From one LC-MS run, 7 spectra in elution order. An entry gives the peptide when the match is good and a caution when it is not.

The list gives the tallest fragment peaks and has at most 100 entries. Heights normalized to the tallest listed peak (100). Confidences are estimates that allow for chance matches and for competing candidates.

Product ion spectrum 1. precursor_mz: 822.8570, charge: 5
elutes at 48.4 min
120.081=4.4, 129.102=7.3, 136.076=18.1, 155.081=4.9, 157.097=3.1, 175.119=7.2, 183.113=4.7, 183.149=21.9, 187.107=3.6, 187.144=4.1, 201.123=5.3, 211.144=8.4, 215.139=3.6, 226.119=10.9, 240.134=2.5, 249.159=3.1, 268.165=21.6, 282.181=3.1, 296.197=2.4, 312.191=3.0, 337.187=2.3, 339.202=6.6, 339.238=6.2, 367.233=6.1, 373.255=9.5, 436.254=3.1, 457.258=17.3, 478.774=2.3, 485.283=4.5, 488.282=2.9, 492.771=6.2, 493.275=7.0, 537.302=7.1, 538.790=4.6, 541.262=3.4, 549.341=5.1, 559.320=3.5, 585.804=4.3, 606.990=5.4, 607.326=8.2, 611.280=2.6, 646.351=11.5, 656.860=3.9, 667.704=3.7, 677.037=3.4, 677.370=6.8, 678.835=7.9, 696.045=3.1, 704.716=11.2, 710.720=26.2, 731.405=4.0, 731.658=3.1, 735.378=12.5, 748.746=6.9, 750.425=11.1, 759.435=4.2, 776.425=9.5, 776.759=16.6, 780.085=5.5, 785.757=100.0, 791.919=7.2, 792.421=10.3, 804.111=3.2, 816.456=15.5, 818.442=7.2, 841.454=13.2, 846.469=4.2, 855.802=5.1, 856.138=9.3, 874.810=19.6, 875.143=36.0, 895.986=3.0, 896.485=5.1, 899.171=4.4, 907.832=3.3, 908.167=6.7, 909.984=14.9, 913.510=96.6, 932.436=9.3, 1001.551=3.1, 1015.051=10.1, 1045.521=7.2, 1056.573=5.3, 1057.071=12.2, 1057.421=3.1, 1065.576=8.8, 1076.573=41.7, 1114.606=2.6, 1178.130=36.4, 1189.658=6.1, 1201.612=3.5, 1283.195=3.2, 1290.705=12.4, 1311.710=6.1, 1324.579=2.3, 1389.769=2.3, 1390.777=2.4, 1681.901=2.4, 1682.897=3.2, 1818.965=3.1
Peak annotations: 175.119 = y1; 373.255 = y3; 488.282 = y4; 559.320 = y5; 646.351 = y6; 759.435 = y7; 816.456 = y8; 913.510 = y9; 457.258 = y9^2+; 1076.573 = y10; 538.790 = y10^2+; 1189.658 = y11; 1290.705 = y12; 1389.769 = y13; 485.283 = b4; 750.425 = b7; 492.771 = b9^2+; 585.804 = b11^2+; 678.835 = b13^2+; 735.378 = b14^2+; 791.919 = b15^2+; 1681.901 = b16; 841.454 = b16^2+; 1818.965 = b17; 909.984 = b17^2+; 606.990 = b17^3+; 1015.051 = b19^2+; 677.037 = b19^3+; 1065.576 = b20^2+; 710.720 = b20^3+; 1178.130 = b22^2+; 785.757 = b22^3+; 1283.195 = b24^2+; 855.802 = b24^3+; 1311.710 = b25^2+; 874.810 = b25^3+; 907.832 = b26^3+; 896.485 = y9-NH3; 1056.573 = b20-H2O^2+; 1057.071 = b20-NH3^2+; 129.102 = GV-CO internal; 155.081 = PG internal; 157.097 = GV internal; 183.113 = VT-H2O internal; 183.149 = PI-CO internal; 187.144 = IT-CO internal; 201.123 = VT internal; 211.144 = PI internal; 215.139 = IT internal; 226.119 = PQ internal; 268.165 = PIG internal; 312.191 = PIT internal; 339.202 = QPI internal; 367.233 = PIGV internal; 436.254 = PQPI internal; 493.275 = PQPIG internal; 537.302 = PITPQ internal; 541.262 = PGISAD internal; 136.076 = Y immonium; 607.326 = b17^3+ iso1; 677.370 = b19^3+ iso1; 792.421 = b15^2+ iso1; 856.138 = b24^3+ iso1; 875.143 = b25^3+ iso1; 908.167 = b26^3+ iso1; 1390.777 = y13 iso1; 1682.897 = b16 iso1
ID: RLNTPPAPHGEGELIVHPITPQPIGVVTIYPGISADVVR
Est. probability: 99%
Molecular formula: C187H301N51O53
Calculated mass: 4109.2426 Da
Source protein: L-asparaginase 1 (ansA, P0A963)
Observed mass: 4109.249 Da

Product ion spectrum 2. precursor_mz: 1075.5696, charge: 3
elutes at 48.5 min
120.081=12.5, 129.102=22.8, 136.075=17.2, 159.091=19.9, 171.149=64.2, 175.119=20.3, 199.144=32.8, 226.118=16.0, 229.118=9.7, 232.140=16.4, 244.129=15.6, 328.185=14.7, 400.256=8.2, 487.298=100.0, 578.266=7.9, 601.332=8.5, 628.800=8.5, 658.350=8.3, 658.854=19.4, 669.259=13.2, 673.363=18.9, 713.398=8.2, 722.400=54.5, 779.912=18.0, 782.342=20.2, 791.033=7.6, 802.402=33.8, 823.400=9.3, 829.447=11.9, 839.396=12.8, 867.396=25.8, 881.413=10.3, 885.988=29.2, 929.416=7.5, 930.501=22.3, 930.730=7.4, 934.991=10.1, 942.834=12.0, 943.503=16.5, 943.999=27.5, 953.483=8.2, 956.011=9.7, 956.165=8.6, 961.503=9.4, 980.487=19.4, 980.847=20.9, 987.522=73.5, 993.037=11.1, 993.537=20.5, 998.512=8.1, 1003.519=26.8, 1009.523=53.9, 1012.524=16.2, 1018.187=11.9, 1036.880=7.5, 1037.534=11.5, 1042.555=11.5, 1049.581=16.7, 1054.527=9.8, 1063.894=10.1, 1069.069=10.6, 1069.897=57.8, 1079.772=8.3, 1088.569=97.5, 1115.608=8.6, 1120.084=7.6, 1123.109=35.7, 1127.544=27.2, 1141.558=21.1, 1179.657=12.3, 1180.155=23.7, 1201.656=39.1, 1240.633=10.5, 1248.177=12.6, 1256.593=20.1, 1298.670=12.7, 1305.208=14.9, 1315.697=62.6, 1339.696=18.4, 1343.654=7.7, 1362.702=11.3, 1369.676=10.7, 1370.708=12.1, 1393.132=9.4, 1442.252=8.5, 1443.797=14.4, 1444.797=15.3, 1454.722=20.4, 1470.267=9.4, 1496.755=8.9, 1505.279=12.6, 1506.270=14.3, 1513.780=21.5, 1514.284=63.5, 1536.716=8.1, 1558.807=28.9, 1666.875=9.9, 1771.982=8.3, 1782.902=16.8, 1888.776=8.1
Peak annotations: 175.119 = y1; 232.140 = y2; 487.298 = y5; 673.363 = y7; 802.402 = y8; 930.501 = y9; 987.522 = y10; 1088.569 = y11; 1201.656 = y12; 601.332 = y12^2+; 1315.697 = y13; 658.350 = y13^2+; 1443.797 = y14; 722.400 = y14^2+; 1558.807 = y15; 779.912 = y15^2+; 829.447 = y16^2+; 885.988 = y17^2+; 943.503 = y18^2+; 993.037 = y19^2+; 1049.581 = y20^2+; 1123.109 = y21^2+; 1179.657 = y22^2+; 1248.177 = y23^2+; 1305.208 = y24^2+; 1470.267 = y28^2+; 1513.780 = y29^2+; 1009.523 = y29^3+; 199.144 = b2; 867.396 = b9; 980.487 = b10; 1127.544 = b11; 1240.633 = b12; 1339.696 = b13; 1454.722 = b14; 1666.875 = b16; 1012.524 = b19^2+; 1069.069 = b20^2+; 1298.670 = y13-NH3; 713.398 = y14-H2O^2+; 934.991 = y18-NH3^2+; 1505.279 = y29-NH3^2+; 1003.519 = b19-H2O^2+; 171.149 = a2; 839.396 = a9; 1069.897 = prec-NH3^3+; 229.118 = DL internal; 244.129 = DK internal; 328.185 = LVD internal; 400.256 = LTGK internal; 120.081 = F immonium; 943.999 = y18^2+ iso1; 993.537 = y19^2+ iso1; 1180.155 = y22^2+ iso1; 1444.797 = y14 iso1; 1514.284 = y29^2+ iso1
ID: VVSGGTDNHLFLVDLVDKNLTGKEADAALGR
Est. probability: 99%
Molecular formula: C140H230N40O47
Calculated mass: 3223.6837 Da
Source protein: Serine hydroxymethyltransferase (glyA, Q8XA55)
Observed mass: 3223.687 Da

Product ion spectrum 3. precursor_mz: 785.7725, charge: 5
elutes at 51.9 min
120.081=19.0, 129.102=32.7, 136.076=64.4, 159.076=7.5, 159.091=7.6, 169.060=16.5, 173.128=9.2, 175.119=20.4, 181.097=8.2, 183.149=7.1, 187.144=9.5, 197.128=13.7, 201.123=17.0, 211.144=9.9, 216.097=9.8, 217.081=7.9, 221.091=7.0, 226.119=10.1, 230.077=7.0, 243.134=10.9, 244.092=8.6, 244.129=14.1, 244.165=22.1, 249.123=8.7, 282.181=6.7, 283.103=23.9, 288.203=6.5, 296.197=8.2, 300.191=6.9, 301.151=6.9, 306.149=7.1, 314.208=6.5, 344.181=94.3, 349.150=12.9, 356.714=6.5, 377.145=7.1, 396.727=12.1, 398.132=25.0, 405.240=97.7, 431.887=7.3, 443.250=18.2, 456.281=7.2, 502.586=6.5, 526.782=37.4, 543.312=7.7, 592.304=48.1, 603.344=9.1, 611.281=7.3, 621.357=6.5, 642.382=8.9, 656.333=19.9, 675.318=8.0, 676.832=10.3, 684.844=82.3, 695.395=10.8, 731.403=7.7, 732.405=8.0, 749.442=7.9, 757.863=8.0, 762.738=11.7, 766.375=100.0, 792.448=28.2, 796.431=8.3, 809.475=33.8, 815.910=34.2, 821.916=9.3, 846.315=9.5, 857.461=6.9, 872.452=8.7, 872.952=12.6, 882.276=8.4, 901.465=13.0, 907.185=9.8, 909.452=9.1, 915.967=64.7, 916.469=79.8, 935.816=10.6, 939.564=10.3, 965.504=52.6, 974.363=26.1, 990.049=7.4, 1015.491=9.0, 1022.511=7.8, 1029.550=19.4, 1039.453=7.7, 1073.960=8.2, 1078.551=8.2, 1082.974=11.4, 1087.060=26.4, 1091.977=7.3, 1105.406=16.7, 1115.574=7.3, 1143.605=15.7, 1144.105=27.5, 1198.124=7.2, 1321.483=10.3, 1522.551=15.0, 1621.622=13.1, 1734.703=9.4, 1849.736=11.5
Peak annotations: 175.119 = y1; 288.203 = y2; 356.714 = y6^2+; 809.475 = y7; 405.240 = y7^2+; 526.782 = y9^2+; 592.304 = y10^2+; 656.333 = y11^2+; 684.844 = y12^2+; 766.375 = y13^2+; 815.910 = y14^2+; 872.452 = y15^2+; 915.967 = y16^2+; 965.504 = y17^2+; 1029.550 = y18^2+; 1087.060 = y19^2+; 1143.605 = y20^2+; 762.738 = y20^3+; 1039.453 = b27^3+; 695.395 = y6-NH3; 792.448 = y7-NH3; 396.727 = y7-NH3^2+; 757.863 = y13-NH3^2+; 1078.551 = y19-NH3^2+; 169.060 = b2-H2O; 283.103 = b3-H2O; 398.132 = b4-H2O; 974.363 = b8-H2O; 1105.406 = b9-H2O; 1321.483 = b11-H2O; 1522.551 = b13-H2O; 1621.622 = b14-H2O; 1734.703 = b15-H2O; 1849.736 = b16-H2O; 159.076 = a2; 173.128 = SL-CO internal; 201.123 = SL internal; 216.097 = NE-CO internal; 217.081 = TD internal; 221.091 = YG internal; 230.077 = ND internal; 244.092 = NE internal; 244.129 = DK internal; 282.181 = VSL-H2O internal; 300.191 = VSL internal; 301.151 = SNV internal; 349.150 = YGQ internal; 377.145 = NDF internal; 456.281 = VIDK internal; 120.081 = F immonium; 136.076 = Y immonium; 872.952 = y15^2+ iso1; 916.469 = y16^2+ iso1; 1144.105 = y20^2+ iso1
ID: EGNDFYHEMTDSNVIDKVSLVYGQMNEPPGNRLR
Est. probability: 90%
Molecular formula: C168H258N48O57S2
Calculated mass: 3923.8207 Da
Source protein: ATP synthase subunit beta (atpD, P0ABB6)
Observed mass: 3923.826 Da

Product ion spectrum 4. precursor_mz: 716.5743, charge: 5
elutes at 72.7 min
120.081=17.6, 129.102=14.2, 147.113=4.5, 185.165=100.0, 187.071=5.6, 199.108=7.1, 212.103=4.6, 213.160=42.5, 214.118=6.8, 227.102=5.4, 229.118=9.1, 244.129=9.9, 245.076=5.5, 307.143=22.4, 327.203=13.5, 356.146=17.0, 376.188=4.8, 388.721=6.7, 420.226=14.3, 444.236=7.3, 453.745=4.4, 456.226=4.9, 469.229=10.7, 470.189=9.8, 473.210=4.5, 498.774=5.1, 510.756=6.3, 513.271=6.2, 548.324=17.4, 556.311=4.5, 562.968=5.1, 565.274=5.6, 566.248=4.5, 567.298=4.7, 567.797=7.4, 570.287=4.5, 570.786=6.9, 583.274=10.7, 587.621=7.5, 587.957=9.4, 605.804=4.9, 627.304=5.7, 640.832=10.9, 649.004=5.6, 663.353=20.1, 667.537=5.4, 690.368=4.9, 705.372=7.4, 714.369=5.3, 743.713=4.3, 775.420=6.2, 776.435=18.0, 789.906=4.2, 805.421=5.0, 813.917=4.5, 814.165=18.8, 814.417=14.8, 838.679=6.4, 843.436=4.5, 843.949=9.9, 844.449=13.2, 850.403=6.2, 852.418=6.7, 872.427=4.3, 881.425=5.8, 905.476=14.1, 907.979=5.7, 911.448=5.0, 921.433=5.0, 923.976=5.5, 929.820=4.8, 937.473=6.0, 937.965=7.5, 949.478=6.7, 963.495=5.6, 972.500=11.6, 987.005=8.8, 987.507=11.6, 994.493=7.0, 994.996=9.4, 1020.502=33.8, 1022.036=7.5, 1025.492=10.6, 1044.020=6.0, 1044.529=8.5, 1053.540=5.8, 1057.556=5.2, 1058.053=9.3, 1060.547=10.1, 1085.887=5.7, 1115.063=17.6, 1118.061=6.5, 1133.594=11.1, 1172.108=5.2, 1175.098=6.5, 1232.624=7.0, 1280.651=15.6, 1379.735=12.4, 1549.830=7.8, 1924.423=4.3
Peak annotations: 147.113 = y1; 307.143 = y2; 420.226 = y3; 548.324 = y4; 663.353 = y5; 776.435 = y6; 388.721 = y6^2+; 905.476 = y7; 1020.502 = y8; 510.756 = y8^2+; 1133.594 = y9; 567.298 = y9^2+; 1280.651 = y10; 640.832 = y10^2+; 1379.735 = y11; 690.368 = y11^2+; 1549.830 = y13; 775.420 = y13^2+; 843.949 = y14^2+; 562.968 = y14^3+; 907.979 = y15^2+; 972.500 = y16^2+; 1022.036 = y17^2+; 1057.556 = y18^2+; 705.372 = y18^3+; 1115.063 = y19^2+; 743.713 = y19^3+; 843.436 = y22^3+; 213.160 = b2; 327.203 = b3; 1044.020 = b19^2+; 129.102 = y1-H2O; 444.236 = y7-H2O^2+; 963.495 = y16-H2O^2+; 185.165 = a2; 187.071 = DA internal; 199.108 = PE-CO internal; 212.103 = NP internal; 214.118 = VN internal; 227.102 = PE internal; 229.118 = ID internal; 244.129 = DK internal; 245.076 = DE internal; 356.146 = PEE internal; 376.188 = FID internal; 469.229 = PEEL internal; 470.189 = NPEE internal; 120.081 = F immonium; 844.449 = y14^2+ iso1; 1044.529 = b19^2+ iso1; 1058.053 = y18^2+ iso1
ID: LVNPEELKQDAIDAVEQHGIVFIDEIDKIC[Carbamidomethyl]K
Est. probability: 99%
Molecular formula: C158H256N40O52S
Calculated mass: 3577.8338 Da
Source protein: ATP-dependent protease ATPase subunit HslU (hslU, P0A6H6)
Observed mass: 3577.835 Da

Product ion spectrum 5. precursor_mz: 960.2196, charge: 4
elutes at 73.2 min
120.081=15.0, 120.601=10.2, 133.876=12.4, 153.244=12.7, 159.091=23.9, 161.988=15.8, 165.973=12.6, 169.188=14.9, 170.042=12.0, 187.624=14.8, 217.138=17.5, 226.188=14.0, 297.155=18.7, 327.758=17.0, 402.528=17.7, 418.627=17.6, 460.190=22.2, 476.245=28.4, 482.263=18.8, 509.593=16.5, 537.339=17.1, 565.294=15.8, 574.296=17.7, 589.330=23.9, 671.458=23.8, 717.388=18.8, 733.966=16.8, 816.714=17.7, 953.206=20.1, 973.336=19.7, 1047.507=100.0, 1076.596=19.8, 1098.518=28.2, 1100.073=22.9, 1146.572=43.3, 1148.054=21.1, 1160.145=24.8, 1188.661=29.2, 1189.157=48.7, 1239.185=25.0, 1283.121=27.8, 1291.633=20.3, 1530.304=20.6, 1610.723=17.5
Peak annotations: 476.245 = y4; 589.330 = y5; 717.388 = y6; 1047.507 = y9; 1146.572 = y10; 120.081 = F immonium; 159.091 = W immonium
ID: [Gln->pyro-Glu]-QKEQFSDGVGYSWIDTLKEVAAQQVSDQQLETAR
Est. probability: 60%
Other possibilities: none of these (40%)
Observed mass: 3836.849 Da

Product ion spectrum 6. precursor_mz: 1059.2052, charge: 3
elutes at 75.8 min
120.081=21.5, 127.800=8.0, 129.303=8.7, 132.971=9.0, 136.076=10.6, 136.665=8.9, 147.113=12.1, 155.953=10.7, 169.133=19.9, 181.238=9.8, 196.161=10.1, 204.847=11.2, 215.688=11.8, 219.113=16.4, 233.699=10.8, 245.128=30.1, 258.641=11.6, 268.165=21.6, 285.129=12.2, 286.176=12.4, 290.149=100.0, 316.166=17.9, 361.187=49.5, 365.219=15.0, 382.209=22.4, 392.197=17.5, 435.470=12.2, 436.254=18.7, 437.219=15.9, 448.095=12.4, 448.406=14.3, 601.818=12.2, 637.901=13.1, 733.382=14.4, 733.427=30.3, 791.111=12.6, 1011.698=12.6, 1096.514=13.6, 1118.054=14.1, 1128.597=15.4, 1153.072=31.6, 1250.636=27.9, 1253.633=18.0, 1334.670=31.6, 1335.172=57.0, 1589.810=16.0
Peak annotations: 147.113 = y1; 365.219 = y3; 733.427 = y7; 1589.810 = y14; 1250.636 = y23^2+; 1334.670 = y25^2+; 290.149 = b3; 361.187 = b4; 268.165 = APV internal; 286.176 = TLA internal; 316.166 = AFP internal; 382.209 = PVAN internal; 436.254 = PAPVA internal; 437.219 = AFAF internal; 120.081 = F immonium; 1335.172 = y25^2+ iso1
ID: AAFAFPAPVANVESDVGC[Carbamidomethyl]LELFHGPTLAFK
Est. probability: 90%
Molecular formula: C148H219N35O41S
Calculated mass: 3174.5848 Da
Source protein: Threonine synthase (thrC, P00934)
Observed mass: 3174.594 Da

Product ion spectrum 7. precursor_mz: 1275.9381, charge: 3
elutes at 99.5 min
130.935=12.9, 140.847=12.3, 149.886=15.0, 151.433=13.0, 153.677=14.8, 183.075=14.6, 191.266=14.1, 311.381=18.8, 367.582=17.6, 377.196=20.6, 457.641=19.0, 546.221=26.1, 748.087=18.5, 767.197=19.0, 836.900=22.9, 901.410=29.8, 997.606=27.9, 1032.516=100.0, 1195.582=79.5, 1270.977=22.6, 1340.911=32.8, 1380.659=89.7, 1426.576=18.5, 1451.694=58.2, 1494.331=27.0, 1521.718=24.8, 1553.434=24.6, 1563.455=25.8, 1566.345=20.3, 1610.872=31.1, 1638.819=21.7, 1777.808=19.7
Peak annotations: 377.196 = y3; 1032.516 = y10; 1195.582 = y11; 1380.659 = y13; 1451.694 = y14; 546.221 = b5; 901.410 = b9; 183.075 = b2-H2O
ID: AEVMDVANAVLDGTDAVMLSAETAAGQYPSETVAAMAR
Est. probability: 60%
Other possibilities: none of these (40%)
Observed mass: 3824.792 Da

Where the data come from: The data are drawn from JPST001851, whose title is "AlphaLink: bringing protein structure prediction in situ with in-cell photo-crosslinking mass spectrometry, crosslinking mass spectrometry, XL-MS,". organism=Escherichia coli. Proteolysis: trypsin. MS/MS acquired on Orbitrap Fusion Lumos.